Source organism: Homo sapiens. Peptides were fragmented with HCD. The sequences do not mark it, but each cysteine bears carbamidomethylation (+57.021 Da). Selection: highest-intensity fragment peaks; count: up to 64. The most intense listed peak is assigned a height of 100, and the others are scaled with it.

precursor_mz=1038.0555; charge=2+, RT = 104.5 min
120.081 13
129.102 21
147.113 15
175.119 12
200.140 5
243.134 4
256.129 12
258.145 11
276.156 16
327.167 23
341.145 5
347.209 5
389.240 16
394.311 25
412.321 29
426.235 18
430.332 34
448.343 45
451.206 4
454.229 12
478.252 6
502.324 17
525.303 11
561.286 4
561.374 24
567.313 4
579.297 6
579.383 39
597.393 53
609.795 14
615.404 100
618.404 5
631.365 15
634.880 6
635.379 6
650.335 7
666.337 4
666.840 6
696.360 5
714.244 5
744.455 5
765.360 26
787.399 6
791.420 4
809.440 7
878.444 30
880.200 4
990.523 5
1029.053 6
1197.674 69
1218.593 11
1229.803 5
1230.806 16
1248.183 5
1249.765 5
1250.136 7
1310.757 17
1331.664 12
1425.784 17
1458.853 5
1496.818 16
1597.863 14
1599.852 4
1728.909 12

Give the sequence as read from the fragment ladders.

Neutral mass 2074.096 Da (precursor m/z 1038.0555, 2+).

In the y series, reading runs from the C-terminus and begins at water plus a proton (19.018):
y1 147.113: +128.095 = K
y2 276.156: +129.043 = E
y3 389.240: +113.084 = L/I
y4 502.324: +113.084 = L/I
y5 631.365: +129.041 = E
y6 744.455: +113.090 = L/I
y(n) 1197.674: +453.219 = a gap (residues unknown)
y(n) 1310.757: +113.083 = L/I
y(n) 1425.784: +115.027 = D
y(n) 1496.818: +71.034 = A
y(n) 1597.863: +101.045 = T
y(n) 1728.909: +131.046 = M
Gap between the last y ion and the whole peptide (MH+): 346.19 = a gap (residues unknown)

b ions read from the N-terminal end; the starting point is a proton (1.007):
b2 200.140: +199.133 = a gap that fits A + K (order open)
b3 347.209: +147.069 = F
b4 478.252: +131.043 = M
b5 579.297: +101.045 = T
b6 650.335: +71.038 = A
b7 765.360: +115.025 = D
b8 878.444: +113.084 = L/I
b(n) 1218.593: +340.149 = a gap (residues unknown)
b(n) 1331.664: +113.071 = L/I

From these steps alone: [199.133]FMTADL[340.149]LLELLEK. L stands for leucine or isoleucine, which have the same mass.

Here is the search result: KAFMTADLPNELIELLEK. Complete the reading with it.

199.133: KA, 199.132 by calculation
340.149: PNE, 340.138 by calculation
Total: 2074.102 Da calculated, 2074.096 Da from the precursor.

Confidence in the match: very high, 99%
Fragment matches:
ion	m/z
y1	147.113
y2	276.156
y3	389.240
y4	502.324
y5	631.365
y6	744.455
y10	1197.674
y11	1310.757
y12	1425.784
y13	1496.818
y14	1597.863
y15	1728.909
b2	200.140
b3	347.209
b4	478.252
b5	579.297
b6	650.335
b7	765.360
b8	878.444
b11	1218.593
b11^2+	609.795
b12	1331.664
b12^2+	666.337
b14^2+	787.399
y1-H2O	129.102
y2-H2O	258.145
b5-H2O	561.286
precursor-H2O^2+	1029.053
int EL	243.134
int PNE	341.145
int LPNE	454.229
int PNELI	567.313
int PNELIE	696.360
immonium F	120.081
b12^2+ isotope	666.840